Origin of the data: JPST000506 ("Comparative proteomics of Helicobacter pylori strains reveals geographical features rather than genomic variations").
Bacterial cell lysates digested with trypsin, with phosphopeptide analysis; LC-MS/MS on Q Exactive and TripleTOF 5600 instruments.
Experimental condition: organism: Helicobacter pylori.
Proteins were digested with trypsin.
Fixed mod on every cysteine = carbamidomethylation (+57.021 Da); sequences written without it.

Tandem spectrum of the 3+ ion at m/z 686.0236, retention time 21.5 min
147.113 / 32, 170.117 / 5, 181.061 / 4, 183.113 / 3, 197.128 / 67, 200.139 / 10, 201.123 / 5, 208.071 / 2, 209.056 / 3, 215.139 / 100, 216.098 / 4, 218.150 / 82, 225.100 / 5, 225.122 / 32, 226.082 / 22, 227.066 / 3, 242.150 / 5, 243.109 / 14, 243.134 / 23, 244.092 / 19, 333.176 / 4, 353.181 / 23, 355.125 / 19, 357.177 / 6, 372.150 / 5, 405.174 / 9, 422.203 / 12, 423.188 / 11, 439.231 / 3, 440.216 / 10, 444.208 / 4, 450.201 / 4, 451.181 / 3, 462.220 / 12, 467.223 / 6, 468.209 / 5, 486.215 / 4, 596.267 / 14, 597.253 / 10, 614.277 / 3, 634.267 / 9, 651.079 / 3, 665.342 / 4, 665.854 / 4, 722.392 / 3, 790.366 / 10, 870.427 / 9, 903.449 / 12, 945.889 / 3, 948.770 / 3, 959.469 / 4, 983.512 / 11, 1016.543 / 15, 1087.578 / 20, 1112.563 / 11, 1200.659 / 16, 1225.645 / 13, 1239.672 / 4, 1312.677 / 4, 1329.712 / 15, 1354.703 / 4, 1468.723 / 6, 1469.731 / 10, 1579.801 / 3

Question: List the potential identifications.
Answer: EIQNEIELALIRGDEDAK
Confidence: confident, 99%
Lower-ranked matches: -

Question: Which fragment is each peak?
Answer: 147.11 (y1), 218.15 (y2), 333.18 (y3), 462.22 (y4), 634.27 (y6), 790.37 (y7), 903.45 (y8), 1016.54 (y9), 1087.58 (y10), 1200.66 (y11), 1329.71 (y12), 243.13 (b2), 614.28 (b5), 200.14 (y2-H2O), 201.12 (y2-NH3), 444.21 (y4-H2O), 1312.68 (y12-NH3), 225.12 (b2-H2O), 353.18 (b3-H2O), 467.22 (b4-H2O), 468.21 (b4-NH3), 596.27 (b5-H2O), 597.25 (b5-NH3), 215.14 (a2), 216.10 (int. NE-CO), 226.08 (int. NE-H2O), 242.15 (int. IQ), 243.11 (int. QN), 244.09 (int. NE), 357.18 (int. NEI), 372.15 (int. QNE), 486.22 (int. NEIE)

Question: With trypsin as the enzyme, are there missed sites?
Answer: The sequence shows 1: after R12.

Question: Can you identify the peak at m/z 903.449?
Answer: m/z 903.449, ion y8, the last 8 residues (IRGDEDAK), charge 1+.

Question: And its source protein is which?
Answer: Acetyl-coenzyme A carboxylase carboxyl transferase subunit alpha (accA, O25283, Helicobacter pylori), residues 13 to 30.

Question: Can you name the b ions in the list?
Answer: b2 and b5.